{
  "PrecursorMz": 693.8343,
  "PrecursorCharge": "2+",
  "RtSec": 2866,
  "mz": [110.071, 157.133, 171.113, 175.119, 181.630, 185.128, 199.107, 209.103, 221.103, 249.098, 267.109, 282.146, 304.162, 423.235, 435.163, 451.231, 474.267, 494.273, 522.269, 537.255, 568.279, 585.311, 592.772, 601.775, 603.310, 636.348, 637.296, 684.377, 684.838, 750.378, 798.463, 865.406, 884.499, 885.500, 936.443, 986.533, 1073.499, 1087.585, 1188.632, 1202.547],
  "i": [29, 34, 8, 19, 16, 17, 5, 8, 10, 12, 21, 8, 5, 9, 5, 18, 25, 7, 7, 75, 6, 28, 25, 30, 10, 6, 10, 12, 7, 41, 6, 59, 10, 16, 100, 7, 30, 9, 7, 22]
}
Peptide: AIEHADFEGIER [very high, 99%]
PTMs: none | Molecular formula: C60H91N17O21 | Monoisotopic mass: 1385.6575 Da | Mass error: -2.5 ppm | Bond coverage: 9 of 11 | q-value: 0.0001 | Termini: one end was not made by the enzyme
Peak identities:
175.119,y1 +R
304.162,y2 +E
474.267,y4 +GI
603.310,y5 +E
750.378,y6 +F
865.406,y7 +D
936.443,y8 +A
1073.499,y9 +H
537.255,y9^2
1202.547,y10 +E
601.775,y10^2
185.128,b2 +AI
451.231,b4 +EH
522.269,b5 +A
637.296,b6 +D
592.772,y10-18^2
157.133,a2
423.235,a4
494.273,a5
684.838,p-18^2
171.113,internal GI
209.103,internal HA
249.098,internal EH-18
267.109,internal EH
110.071,Imm-H

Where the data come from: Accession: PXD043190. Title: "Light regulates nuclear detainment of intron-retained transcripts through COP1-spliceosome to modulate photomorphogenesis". The sample analysed here came from Arabidopsis thaliana. Recorded for this sample: genotype: DCS1 overexpression (YFP tag); treatment: immunoprecipitation bait DCS1 (YFP tag). The protease used was trypsin. Recorded with HCD fragmentation (instrument: Orbitrap Fusion).